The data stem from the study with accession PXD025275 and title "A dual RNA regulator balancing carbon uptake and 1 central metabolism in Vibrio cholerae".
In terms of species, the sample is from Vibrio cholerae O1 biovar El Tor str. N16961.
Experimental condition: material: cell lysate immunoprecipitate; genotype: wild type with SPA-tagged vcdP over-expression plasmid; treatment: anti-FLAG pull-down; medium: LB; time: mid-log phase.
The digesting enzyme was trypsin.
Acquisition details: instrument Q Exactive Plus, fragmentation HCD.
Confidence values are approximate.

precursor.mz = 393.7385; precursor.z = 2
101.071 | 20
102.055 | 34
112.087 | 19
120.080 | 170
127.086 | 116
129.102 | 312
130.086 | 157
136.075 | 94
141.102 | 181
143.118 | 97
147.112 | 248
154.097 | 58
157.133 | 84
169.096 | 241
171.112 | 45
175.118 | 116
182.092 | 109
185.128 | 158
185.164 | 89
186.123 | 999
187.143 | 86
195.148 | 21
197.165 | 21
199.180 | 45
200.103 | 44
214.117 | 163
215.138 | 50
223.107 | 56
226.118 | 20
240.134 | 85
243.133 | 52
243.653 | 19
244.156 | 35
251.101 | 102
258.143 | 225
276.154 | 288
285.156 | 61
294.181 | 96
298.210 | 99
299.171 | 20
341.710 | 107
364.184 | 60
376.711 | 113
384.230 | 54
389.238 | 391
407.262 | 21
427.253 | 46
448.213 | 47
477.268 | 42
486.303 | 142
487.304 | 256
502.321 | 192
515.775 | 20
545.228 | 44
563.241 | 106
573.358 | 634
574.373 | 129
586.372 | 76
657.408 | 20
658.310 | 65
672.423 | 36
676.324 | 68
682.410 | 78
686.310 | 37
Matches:
#1 NVAIIEK (very strong)
Mods: none; Intensity explained: 57%; Backbone bonds with an ion: 6 of 6; Species: Vibrio cholerae; Order taken from the database: none
What each peak is:
imm. E	102.055
y1-H2O	129.102
y1-NH3	130.086
int. VA-CO	143.118
y1	147.112
int. AI-CO	157.133
int. VA	171.112
int. AI	185.128
a2	186.123
b2	214.117
int. IE-CO	215.138
int. IE	243.133
y2-H2O	258.143
y2	276.154
b3	285.156
int. AII	298.210
y3	389.238
int. AIIE	427.253
y4	502.321
y5	573.358
y6	672.423